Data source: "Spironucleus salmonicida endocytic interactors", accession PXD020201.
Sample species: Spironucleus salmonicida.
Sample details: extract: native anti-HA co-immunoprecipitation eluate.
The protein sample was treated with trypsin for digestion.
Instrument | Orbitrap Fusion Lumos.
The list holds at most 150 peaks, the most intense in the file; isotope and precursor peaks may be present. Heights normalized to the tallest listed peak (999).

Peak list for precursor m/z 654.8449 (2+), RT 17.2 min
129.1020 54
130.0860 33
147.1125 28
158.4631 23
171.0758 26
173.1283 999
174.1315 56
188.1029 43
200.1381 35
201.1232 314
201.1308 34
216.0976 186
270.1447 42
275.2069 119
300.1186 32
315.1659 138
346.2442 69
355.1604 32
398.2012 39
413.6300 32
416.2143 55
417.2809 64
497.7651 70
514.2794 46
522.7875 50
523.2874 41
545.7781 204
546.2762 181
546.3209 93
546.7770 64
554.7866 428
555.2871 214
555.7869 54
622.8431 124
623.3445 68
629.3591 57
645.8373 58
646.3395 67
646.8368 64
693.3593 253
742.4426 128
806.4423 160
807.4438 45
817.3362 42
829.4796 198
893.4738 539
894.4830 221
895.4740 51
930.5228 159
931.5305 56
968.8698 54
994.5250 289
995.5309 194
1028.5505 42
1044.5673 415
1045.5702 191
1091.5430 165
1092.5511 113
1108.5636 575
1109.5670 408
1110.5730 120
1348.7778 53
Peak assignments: y1 +K at 147.1125, y2 +K at 275.2069, y3 +A at 346.2442, y4 +A at 417.2809, y5 +E at 546.3209, y6 +M(ox) at 693.3593, y7 +I at 806.4423, y8 +S at 893.4738, y9 +T at 994.5250, y9^2+ at 497.7651, y10 +N at 1108.5636, y10^2+ at 554.7866, b2 +SI at 201.1232, b3 +N at 315.1659, b4 +T at 416.2143, y1-H2O at 129.1020, y1-NH3 at 130.0860, y6-CH4SO at 629.3591, y7-CH4SO at 742.4426, y8-CH4SO at 829.4796, y9-CH4SO at 930.5228, y10-CH4SO at 1044.5673, y10-NH3 at 1091.5430, y10-CH4SO^2+ at 522.7875, y10-H2O^2+ at 545.7781, b4-H2O at 398.2012, a2 at 173.1283, parent-CH4SO^2+ at 622.8431, parent-H2O^2+ at 645.8373, internal-NT-CO at 188.1029, internal-AK at 200.1381, internal-NT at 216.0976, a2 isotope at 174.1315, y10-CH4SO^2+ isotope at 523.2874, y10-H2O^2+ isotope at 546.2762, y10-H2O^2+ 2nd isotope at 546.7770, y10^2+ isotope at 555.2871, y10^2+ 2nd isotope at 555.7869, parent-CH4SO^2+ isotope at 623.3445, parent-H2O^2+ isotope at 646.3395, parent-H2O^2+ 2nd isotope at 646.8368, y7 isotope at 807.4438, y8 isotope at 894.4830, y9-CH4SO isotope at 931.5305, y9 isotope at 995.5309, y10-CH4SO isotope at 1045.5702, y10-NH3 isotope at 1092.5511, y10 isotope at 1109.5670, y10 2nd isotope at 1110.5730
Top candidate: SINTSIM(ox)EAAKK
Match confidence: secure
Other candidates: -
PTMs: oxidation on M7
Chemical formula: C54H97N15O20S
Calculated mass: 1307.6755 Da
Error: -0.2 ppm
Bond coverage: 10 of 11
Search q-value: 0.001
Protein: Ribosomal protein S3a (SS50377_11119, V6M581)
Order not fixed by the main ion series: S1-I2